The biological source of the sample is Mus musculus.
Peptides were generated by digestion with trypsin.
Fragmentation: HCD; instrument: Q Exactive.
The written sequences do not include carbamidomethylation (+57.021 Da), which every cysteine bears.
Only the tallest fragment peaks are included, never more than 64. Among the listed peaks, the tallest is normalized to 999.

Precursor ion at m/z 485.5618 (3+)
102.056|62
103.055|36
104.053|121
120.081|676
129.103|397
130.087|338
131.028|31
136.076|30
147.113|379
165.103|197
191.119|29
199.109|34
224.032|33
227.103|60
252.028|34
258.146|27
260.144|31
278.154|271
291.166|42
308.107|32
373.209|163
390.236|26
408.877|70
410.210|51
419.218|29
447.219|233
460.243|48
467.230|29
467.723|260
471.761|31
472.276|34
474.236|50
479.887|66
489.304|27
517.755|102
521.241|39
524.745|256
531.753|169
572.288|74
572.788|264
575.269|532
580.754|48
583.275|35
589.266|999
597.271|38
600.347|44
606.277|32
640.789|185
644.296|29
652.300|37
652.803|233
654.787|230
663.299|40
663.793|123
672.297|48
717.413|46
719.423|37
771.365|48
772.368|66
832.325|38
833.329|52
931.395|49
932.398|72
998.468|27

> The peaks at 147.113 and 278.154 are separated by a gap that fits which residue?
The gap is 131.041, which matches methionine (M), residue mass 131.040.

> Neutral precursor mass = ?
A neutral mass of 1453.664 Da follows from (m/z − 1.00728) × 3.

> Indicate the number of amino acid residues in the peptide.
11 residues in total.

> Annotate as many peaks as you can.
147.113 y1 +K
278.154 y2 +M
521.241 y4 +NE
408.877 y9(3+)
447.219 y10(3+) +D
410.210 b6(2+)
467.723 b7(2+) +D
524.745 b8(2+) +N
589.266 b9(2+) +E
654.787 b10(2+) +M
129.103 y1-H2O
130.087 y1-NH3
260.144 y2-H2O
580.754 b9-NH3(2+)
479.887 parent-NH3(3+)
102.056 E immonium
104.053 M immonium
136.076 Y immonium

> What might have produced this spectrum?
DDRIRYDNEMK (0.99)